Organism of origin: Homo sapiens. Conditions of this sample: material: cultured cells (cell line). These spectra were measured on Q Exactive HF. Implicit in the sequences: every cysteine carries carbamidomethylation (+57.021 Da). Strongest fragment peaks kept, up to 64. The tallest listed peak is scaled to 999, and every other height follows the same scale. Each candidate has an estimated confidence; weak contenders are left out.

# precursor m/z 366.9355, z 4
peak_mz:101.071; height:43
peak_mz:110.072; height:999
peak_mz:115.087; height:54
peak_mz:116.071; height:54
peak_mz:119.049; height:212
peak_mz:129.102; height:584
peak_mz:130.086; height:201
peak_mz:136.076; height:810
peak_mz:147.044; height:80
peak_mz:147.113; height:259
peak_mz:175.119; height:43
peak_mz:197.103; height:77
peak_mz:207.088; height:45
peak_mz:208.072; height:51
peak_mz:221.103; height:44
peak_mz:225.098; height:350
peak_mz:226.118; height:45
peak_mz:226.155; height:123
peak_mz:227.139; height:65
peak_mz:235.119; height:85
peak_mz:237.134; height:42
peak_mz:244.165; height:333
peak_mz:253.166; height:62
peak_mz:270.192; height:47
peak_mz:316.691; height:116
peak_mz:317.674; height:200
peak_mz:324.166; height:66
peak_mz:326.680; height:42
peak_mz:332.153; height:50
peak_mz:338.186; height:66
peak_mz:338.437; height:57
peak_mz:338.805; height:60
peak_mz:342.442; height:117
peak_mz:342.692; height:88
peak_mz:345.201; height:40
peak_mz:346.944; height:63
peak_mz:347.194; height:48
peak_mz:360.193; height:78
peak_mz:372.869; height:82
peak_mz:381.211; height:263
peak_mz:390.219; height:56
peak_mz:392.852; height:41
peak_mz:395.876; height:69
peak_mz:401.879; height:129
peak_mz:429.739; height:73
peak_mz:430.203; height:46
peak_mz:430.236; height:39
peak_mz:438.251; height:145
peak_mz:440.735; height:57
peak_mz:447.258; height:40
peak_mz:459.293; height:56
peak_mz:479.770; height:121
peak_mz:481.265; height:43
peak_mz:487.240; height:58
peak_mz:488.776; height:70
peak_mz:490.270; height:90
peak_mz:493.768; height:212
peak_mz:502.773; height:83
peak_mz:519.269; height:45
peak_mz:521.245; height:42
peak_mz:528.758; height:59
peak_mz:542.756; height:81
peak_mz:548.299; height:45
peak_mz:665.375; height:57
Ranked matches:
1) IRHRS[Phospho]EPQHPK: 99%
Chemical formula: C59H98N23O19P
Calculated monoisotopic mass: 1463.7147 Da
Precursor mass error: -1.2 ppm
Intensity explained: 44%
Bonds covered: 5 of 10
Protein: Pleckstrin homology domain-containing family A member 2 (PLEKHA2, Q9HB19)
Taxon: Homo sapiens
Assigned peaks: 110.072 [Imm-H], 129.102 [y1-18], 244.165 [y2], 147.113 [y1], 493.768 [b8-98^2], 130.086 [y1-17], 226.155 [y2-18], 342.442 [precursor-98^4], 316.691 [b5-98^2], 342.692 [precursor-98^4 iso1], 542.756 [b8^2], 429.739 [b7-98^2], 227.139 [y2-17], 253.166 [b2-17], 270.192 [b2], 430.203 [b6^2], 101.071 [Imm-Q], 430.236 [b7-98^2 iso1]